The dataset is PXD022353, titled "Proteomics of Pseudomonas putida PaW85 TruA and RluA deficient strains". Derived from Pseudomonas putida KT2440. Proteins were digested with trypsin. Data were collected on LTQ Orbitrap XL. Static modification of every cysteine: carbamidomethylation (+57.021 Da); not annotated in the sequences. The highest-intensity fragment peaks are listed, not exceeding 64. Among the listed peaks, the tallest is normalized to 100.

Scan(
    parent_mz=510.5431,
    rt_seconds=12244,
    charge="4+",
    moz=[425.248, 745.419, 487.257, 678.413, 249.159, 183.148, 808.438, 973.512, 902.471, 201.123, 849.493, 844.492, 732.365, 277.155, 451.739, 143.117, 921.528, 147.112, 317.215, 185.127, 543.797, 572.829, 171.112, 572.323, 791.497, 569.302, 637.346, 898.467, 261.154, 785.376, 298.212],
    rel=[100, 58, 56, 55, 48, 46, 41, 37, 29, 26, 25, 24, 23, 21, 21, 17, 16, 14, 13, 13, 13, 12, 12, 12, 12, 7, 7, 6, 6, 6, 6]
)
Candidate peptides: {"LDGQDGKALLALVDQLKNK": "very likely, 90%"}
Molecular formula: C89H155N25O29 | Precursor error: +0.5 ppm | Share of listed intensity explained: 18% | Source protein: Alanine--tRNA ligase (alaS, Q88EI8) | Residues: 777-795 | Residues the ladder does not order: L1-A8, L10-L12, D14-K17
Fragment annotation:
y1: 147.112
a2: 201.123
y2: 261.154
y6: 745.419
b8: 785.376
y7: 844.492
b9: 898.467